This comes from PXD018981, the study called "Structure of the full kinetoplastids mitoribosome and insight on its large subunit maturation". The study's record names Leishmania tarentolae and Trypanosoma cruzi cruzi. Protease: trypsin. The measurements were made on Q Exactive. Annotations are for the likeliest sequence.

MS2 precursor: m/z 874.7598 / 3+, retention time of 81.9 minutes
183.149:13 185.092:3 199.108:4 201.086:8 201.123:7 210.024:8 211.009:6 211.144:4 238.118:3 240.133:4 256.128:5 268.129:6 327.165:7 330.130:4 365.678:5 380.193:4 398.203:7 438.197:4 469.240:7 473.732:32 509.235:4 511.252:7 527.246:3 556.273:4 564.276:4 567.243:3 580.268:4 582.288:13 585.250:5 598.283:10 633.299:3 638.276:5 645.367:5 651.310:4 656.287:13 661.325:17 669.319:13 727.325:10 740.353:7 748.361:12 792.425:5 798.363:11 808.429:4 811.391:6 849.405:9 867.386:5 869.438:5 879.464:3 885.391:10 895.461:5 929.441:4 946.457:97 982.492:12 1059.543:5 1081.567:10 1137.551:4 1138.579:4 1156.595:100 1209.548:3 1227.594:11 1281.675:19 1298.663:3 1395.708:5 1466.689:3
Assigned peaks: internal PI-CO (183.149), internal PS (185.092), internal PT (199.108), b2 (201.086), internal PI (211.144), internal PSA-H2O (238.118), internal PAA (240.133), internal PSA (256.128), internal PSAA (327.165), b3 (330.130), y8-H2O²⁺ (365.678), internal PSAAA (398.203), internal PSAAAA (469.240), y10²⁺ (473.732), internal PSTGPA (511.252), y6 (564.276), b6-H2O (567.243), b6 (585.250), b7-H2O (638.276), b7 (656.287), y7 (661.325), b8 (727.325), y8 (748.361), b9 (798.363), y9 (849.405), b10-H2O (867.386), y19²⁺ (869.438), b10 (885.391), y10-NH3 (929.441), y10 (946.457), y11 (1059.543), y12-H2O (1138.579), y12 (1156.595), b14-H2O (1209.548), y14 (1298.663), y15 (1395.708), b17 (1466.689)
Top hit: AEEPSAAAASPSTGPAAPIPTSPSTSGGR (0.99)
Modifications: none | Error: +0.3 ppm | Order taken from the database: A1-E2, P4-A6, P11-G14, S24-R29